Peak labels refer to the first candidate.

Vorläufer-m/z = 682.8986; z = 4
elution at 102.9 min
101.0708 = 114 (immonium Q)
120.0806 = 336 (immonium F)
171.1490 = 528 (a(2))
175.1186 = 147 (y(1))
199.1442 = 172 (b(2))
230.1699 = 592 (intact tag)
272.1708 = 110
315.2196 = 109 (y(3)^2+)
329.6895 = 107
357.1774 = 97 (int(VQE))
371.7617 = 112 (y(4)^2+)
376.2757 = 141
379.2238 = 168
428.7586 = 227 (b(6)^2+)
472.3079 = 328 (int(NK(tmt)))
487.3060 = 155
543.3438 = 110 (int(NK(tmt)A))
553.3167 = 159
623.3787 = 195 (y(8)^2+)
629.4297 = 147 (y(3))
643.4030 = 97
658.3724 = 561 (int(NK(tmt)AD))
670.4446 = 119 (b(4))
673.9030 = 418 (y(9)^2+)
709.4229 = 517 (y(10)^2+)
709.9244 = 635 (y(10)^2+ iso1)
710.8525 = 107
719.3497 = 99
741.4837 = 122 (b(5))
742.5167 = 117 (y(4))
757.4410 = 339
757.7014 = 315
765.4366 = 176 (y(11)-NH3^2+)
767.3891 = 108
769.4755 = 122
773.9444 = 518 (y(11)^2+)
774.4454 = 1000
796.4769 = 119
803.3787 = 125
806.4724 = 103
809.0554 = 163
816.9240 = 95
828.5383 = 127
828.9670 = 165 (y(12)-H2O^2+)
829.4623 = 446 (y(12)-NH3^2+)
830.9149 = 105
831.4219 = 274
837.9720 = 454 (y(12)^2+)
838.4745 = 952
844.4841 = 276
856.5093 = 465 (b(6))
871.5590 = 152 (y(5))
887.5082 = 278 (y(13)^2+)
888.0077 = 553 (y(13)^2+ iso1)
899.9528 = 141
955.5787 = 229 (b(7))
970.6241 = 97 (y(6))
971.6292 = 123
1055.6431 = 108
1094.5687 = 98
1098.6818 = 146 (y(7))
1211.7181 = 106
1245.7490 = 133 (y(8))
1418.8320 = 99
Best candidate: VVNK(tmt)ADVVQEATFQVELPK(tmt)R
How sure: 0.99
Modified residues: a TMT 6/10/11-plex tag on K4 and a TMT 6/10/11-plex tag on K19 | Theoretical neutral mass: 2727.5689 Da | Error: -1.3 ppm | Bonds covered: 16 of 19 | Protein match: Inter-alpha-trypsin inhibitor heavy chain 4 (ITIH4, A0ABI7XZM6) | Location: 112-131 | Organism: Felis catus | Order taken from the database: N3-K4, P18-K19

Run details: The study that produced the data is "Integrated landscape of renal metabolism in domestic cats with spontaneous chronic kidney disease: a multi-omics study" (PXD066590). The sample was prepared from Felis catus. Sample conditions: material: kidney medulla. The enzyme used for digestion was trypsin. The instrument was Orbitrap Fusion Lumos.